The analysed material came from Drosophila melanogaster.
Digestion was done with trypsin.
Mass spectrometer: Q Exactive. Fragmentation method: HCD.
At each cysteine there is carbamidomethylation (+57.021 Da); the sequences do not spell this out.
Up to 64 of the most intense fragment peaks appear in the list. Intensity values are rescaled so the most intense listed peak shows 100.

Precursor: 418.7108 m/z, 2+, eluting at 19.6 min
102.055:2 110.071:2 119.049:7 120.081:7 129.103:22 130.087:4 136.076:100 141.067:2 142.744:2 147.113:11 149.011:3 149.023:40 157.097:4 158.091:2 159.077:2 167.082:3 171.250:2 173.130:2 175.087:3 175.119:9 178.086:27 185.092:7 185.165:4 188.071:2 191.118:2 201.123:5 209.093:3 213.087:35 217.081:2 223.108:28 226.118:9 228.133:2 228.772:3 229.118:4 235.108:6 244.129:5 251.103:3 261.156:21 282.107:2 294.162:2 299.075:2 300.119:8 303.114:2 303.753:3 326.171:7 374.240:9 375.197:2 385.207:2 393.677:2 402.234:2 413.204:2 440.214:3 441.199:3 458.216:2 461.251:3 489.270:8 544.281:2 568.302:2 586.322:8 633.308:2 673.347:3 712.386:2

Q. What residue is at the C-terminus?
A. Lysine, i.e. K.

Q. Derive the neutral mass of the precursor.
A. Neutral mass: 835.407 Da; formula: (m/z − 1.00728) × 2.

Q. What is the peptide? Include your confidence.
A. YSPDINK
P(correct): 99%
Could also be: none in contention

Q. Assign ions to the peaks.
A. 129.103 is y1-H2O; 130.087 is y1-NH3; 136.076 is imm. Y; 147.113 is y1; 157.097 is internal-SP-CO; 167.082 is internal-SP-H2O; 185.092 is internal-SP; 201.123 is internal-DI-CO; 213.087 is internal-PD; 223.108 is a2; 228.133 is internal-IN; 229.118 is internal-DI; 244.129 is y2-NH3; 251.103 is b2; 261.156 is y2; 282.107 is internal-SPD-H2O; 300.119 is internal-SPD; 326.171 is internal-PDI; 374.240 is y3; 413.204 is internal-SPDI; 440.214 is internal-PDIN; 489.270 is y4; 586.322 is y5; 673.347 is y6

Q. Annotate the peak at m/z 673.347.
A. The peak at m/z 673.347 is the ion y6, which here means the last 6 residues (SPDINK), charge 1+.

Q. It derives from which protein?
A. RH13728p (CG5162, Q8SXG0), residues 93 to 99 (shared; other genes: 1).